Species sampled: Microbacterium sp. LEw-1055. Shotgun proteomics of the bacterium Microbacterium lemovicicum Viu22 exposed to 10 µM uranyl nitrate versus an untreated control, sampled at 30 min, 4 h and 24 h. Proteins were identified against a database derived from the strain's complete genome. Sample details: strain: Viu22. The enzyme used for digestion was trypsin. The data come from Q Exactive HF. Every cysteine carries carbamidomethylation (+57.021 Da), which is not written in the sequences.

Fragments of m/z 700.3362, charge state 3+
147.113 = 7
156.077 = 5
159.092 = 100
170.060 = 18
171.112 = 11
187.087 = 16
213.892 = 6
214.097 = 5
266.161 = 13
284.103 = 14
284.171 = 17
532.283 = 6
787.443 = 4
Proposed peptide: VAWNSTGGDTDHAGVVTFHK, probability 0.90
Formula: C92H135N27O30
Error: -0.0 ppm
Backbone bonds with an ion: 5 of 19
Stretches of unproven order: V1-A2, W3-A13, G14-V16, T17-F18
Interpreted peaks:
147.11  y(1)
159.09  imm. W
171.11  b(2)
266.16  y(2)-H2O
284.17  y(2)
532.28  y(4)
787.44  y(7)